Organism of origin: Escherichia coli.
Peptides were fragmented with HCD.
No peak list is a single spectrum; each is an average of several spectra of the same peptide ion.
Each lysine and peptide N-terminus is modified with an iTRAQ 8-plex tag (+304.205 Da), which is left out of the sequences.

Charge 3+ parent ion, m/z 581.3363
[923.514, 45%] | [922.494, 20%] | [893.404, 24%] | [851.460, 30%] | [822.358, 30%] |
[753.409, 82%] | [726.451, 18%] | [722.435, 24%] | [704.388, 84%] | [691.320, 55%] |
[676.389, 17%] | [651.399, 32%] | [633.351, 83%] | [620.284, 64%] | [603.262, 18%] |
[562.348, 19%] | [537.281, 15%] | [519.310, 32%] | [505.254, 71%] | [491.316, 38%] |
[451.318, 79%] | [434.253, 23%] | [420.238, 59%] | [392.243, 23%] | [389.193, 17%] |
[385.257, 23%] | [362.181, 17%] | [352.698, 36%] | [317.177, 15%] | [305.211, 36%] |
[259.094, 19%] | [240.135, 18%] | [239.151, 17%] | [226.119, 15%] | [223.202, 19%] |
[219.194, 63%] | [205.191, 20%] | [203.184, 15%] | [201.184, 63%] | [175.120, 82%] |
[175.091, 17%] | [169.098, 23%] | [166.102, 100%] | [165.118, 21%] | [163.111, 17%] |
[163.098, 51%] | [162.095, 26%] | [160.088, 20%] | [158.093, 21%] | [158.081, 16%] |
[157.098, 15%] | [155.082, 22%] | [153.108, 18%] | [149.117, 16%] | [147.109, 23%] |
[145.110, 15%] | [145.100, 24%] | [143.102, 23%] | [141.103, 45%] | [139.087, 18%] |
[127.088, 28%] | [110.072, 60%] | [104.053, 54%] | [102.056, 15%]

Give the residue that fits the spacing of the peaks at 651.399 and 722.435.
The gap equals 71.036 and corresponds to alanine (A), which has a residue mass of 71.037.

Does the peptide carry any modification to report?
No, there is none to report.

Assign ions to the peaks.
451.318 is y1, 651.399 is y3, 722.435 is y4, 392.243 is b1, 491.316 is b2, 753.409 is b4, 923.514 is b6, 562.348 is y2-H2O, 102.056 is Imm-E, 305.211 is cleaved tag

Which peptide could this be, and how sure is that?
SVFDLGPAAEK
Confidence: high, 99%
Other contenders: none found

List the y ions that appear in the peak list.
y1, y3 and y4.

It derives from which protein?
Uncharacterized oxidoreductase YdhV (ydhV, P76192), residues 289 to 299.

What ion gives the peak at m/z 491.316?
m/z: 491.316 | Ion: b2 | Description: the first 2 residues (SV), charge 1+

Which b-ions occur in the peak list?
b1, b2, b4 and b6.